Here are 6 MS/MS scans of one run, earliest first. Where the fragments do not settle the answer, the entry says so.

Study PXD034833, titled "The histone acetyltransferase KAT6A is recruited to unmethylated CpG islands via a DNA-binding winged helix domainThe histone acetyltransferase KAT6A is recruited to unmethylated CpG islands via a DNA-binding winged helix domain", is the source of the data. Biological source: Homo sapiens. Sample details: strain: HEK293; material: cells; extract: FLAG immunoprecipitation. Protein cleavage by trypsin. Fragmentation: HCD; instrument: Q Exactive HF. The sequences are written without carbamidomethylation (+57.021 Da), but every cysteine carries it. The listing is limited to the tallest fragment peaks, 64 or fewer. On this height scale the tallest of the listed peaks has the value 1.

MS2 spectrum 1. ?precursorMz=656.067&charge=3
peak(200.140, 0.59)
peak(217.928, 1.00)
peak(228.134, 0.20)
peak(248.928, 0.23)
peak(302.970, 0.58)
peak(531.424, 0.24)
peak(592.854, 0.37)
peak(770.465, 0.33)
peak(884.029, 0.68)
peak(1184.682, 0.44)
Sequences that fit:
1. AKNILNKPEVNQKLTKK, weak
Peak assignments: b2 (200.14) | int NI (228.13) | y10 2+ (592.85) | y13 2+ (770.47) | y15 2+ (884.03)

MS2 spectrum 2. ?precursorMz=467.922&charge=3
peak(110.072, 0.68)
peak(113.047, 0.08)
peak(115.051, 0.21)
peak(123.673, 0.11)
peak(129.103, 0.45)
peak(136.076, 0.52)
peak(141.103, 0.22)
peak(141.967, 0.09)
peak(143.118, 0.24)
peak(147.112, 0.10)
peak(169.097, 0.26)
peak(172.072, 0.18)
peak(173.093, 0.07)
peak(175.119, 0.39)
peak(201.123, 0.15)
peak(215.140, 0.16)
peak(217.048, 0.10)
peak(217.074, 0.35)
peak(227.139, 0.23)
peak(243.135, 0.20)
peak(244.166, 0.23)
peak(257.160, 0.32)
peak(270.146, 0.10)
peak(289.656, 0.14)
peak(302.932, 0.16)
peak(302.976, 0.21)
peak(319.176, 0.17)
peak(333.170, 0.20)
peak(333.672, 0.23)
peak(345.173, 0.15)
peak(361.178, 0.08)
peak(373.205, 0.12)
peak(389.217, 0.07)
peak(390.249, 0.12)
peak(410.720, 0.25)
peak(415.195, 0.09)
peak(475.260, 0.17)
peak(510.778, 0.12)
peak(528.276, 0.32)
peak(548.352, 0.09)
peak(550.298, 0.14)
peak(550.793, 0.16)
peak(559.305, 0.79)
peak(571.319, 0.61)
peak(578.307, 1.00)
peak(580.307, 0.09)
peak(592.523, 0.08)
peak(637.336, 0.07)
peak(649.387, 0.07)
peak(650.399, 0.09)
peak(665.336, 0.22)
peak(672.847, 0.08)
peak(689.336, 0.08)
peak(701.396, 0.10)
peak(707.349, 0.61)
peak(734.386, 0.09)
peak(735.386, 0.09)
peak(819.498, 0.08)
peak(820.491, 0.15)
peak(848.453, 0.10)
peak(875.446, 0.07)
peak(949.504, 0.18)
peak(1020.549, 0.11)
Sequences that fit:
1. GGGLPATFNKNTPK, very strong
Modified residues: none; Theoretical neutral mass: 1400.7412 Da; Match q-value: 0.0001; Order not fixed by the main ion series: N9-T12
Peak assignments: b2 (115.05) | y1-H2O (129.10) | y1 (147.11) | b3 (172.07) | y2-NH3 (227.14) | y2 (244.17) | int PAT (270.15) | y8 2+ (475.26) | y9 2+ (510.78) | y10-H2O 2+ (550.30) | y10-NH3 2+ (550.79) | y10 2+ (559.31) | y6 (701.40) | y7 (848.45) | y8 (949.50) | y9 (1020.55)

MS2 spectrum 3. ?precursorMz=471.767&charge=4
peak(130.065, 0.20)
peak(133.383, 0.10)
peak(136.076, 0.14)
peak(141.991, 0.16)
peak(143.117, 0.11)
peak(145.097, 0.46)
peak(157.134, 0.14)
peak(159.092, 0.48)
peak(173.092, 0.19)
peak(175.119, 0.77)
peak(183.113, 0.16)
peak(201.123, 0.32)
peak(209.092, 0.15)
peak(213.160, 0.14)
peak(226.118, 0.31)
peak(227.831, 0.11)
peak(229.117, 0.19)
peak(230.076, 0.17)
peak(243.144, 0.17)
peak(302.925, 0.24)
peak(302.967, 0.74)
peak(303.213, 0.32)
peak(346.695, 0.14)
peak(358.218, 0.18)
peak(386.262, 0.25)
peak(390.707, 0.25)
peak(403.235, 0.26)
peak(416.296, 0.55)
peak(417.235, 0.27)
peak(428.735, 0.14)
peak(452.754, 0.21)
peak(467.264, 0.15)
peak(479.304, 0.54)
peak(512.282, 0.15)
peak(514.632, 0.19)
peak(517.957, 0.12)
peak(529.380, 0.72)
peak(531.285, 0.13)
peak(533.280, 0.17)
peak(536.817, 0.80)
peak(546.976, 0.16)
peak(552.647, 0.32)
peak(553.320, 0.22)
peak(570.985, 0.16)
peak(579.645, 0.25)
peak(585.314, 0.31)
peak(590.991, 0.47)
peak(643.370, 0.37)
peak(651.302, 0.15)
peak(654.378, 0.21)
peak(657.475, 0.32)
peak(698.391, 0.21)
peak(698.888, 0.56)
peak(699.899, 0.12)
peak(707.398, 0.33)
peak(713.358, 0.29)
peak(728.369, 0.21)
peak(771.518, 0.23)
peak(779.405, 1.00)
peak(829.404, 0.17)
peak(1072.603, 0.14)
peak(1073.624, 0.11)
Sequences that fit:
1. LDNKQNVDWNKLIKR, very strong
Modified residues: none; Theoretical neutral mass: 1883.0377 Da; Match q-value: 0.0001; Order not fixed by the main ion series: none
Peak assignments: imm W (159.09) | y1 (175.12) | a2 (201.12) | b2 (229.12) | int DN (230.08) | int NK (243.14) | y2 (303.21) | y8 3+ (358.22) | y6 2+ (386.26) | y3 (416.30) | precursor-H2O 4+ (467.26) | y7 2+ (479.30) | y12 3+ (514.63) | y4 (529.38) | y8 2+ (536.82) | y13 3+ (552.65) | y14 3+ (590.99) | y10 2+ (643.37) | y5 (657.48) | y11-H2O 2+ (698.39) | y11-NH3 2+ (698.89) | y11 2+ (707.40) | b6 (713.36) | y6 (771.52)

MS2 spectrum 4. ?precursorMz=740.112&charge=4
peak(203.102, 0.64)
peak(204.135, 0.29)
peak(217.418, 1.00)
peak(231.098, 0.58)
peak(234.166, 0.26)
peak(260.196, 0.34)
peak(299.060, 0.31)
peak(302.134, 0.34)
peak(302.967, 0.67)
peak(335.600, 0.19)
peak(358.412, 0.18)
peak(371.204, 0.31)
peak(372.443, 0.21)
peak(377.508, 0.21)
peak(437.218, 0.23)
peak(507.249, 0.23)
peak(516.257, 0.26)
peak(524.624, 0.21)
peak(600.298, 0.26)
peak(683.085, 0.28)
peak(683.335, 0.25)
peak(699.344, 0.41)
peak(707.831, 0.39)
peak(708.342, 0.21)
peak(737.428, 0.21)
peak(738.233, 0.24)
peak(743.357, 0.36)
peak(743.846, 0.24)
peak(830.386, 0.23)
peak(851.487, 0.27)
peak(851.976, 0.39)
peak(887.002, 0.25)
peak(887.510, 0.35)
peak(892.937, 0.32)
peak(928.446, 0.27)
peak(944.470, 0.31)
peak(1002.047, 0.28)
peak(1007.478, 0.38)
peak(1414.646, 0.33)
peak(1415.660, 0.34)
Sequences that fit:
1. TEAKEVTNASAAGNKAPGKGNMMSNFFGK, strong
Modified residues: none; Theoretical neutral mass: 2956.4171 Da; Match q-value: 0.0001; Order not fixed by the main ion series: T1-E2, K4-N8, G13-K15, P17-M22, S24-F27, G28-K29
Peak assignments: a2 (203.10) | y2 (204.14) | b2 (231.10) | b3 (302.13) | int AGNK (371.20) | b8 2+ (437.22) | b10-H2O 2+ (507.25) | b10 2+ (516.26) | y6 (699.34) | y13 2+ (707.83) | y14 2+ (743.36) | y7 (830.39) | y17 2+ (892.94) | y18 2+ (928.45) | b9 (944.47) | y20 2+ (1007.48) | y13 (1414.65) | y13 isotope (1415.66)

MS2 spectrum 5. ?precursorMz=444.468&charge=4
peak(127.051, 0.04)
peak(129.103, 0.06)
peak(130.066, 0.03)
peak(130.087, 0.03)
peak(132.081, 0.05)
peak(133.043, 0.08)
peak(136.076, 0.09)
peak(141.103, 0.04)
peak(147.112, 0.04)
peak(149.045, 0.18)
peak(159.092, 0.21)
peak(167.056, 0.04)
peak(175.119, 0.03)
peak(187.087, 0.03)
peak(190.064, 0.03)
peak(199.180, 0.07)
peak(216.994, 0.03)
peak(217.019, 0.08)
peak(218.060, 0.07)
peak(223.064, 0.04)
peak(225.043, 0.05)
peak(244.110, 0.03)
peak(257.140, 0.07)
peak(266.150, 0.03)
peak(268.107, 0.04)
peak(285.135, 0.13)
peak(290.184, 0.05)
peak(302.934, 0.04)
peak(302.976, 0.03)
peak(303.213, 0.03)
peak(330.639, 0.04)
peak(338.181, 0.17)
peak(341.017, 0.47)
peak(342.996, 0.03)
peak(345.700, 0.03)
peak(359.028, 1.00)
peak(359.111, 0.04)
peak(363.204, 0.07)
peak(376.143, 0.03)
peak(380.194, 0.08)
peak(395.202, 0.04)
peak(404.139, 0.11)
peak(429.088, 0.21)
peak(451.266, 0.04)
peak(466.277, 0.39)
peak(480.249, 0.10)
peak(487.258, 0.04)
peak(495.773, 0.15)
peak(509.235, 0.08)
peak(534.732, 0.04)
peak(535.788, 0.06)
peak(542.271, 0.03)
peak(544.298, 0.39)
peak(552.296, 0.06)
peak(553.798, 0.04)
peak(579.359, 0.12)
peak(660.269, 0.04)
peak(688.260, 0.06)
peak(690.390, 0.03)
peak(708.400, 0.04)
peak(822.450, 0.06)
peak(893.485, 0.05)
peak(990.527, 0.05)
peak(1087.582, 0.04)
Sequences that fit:
1. CGWFHPPANEIYRK, very strong
Modified residues: only the fixed ones; Theoretical neutral mass: 1773.8409 Da; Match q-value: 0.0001; Order not fixed by the main ion series: C1-G2, F4-H5
Peak assignments: y1-H2O (129.10) | y1-NH3 (130.09) | a1 (133.04) | imm Y (136.08) | y1 (147.11) | imm W (159.09) | a2 (190.06) | b2 (218.06) | int PPA (266.15) | y4 2+ (290.18) | y2 (303.21) | y5-H2O 2+ (345.70) | y9 3+ (363.20) | a3 (376.14) | int PPAN (380.19) | b3 (404.14) | y3 (466.28) | y8-NH3 2+ (487.26) | y8 2+ (495.77) | int PPANE (509.24) | y9-NH3 2+ (535.79) | y9 2+ (544.30) | y4 (579.36) | a5 (660.27) | b5 (688.26) | y5-H2O (690.39) | y5 (708.40) | y6 (822.45) | y7 (893.49) | y8 (990.53) | y9 (1087.58)

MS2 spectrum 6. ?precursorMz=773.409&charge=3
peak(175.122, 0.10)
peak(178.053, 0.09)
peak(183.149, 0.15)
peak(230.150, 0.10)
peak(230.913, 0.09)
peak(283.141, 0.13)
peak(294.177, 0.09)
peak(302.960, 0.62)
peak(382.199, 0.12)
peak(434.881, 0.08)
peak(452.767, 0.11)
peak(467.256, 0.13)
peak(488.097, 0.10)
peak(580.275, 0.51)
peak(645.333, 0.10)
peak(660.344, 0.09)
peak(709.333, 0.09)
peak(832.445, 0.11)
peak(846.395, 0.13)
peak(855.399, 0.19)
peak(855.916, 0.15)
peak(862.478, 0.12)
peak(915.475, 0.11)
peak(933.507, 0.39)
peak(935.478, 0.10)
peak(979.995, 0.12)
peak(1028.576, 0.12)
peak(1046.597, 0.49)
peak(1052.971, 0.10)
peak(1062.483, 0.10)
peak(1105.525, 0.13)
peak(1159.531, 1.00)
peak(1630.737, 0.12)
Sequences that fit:
1. TKVSSYPVALIPGQFQEYYK, strong
Modified residues: none; Theoretical neutral mass: 2317.1994 Da; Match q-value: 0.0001; Order not fixed by the main ion series: T1-K2, V3-P7, G13-K20
Peak assignments: b2 (230.15) | int PGQ (283.14) | b7 2+ (382.20) | b9 2+ (467.26) | y9 2+ (580.28) | b8 (862.48) | b9-H2O (915.48) | b9 (933.51) | b10-H2O (1028.58) | b10 (1046.60) | y8 (1062.48) | y9 (1159.53)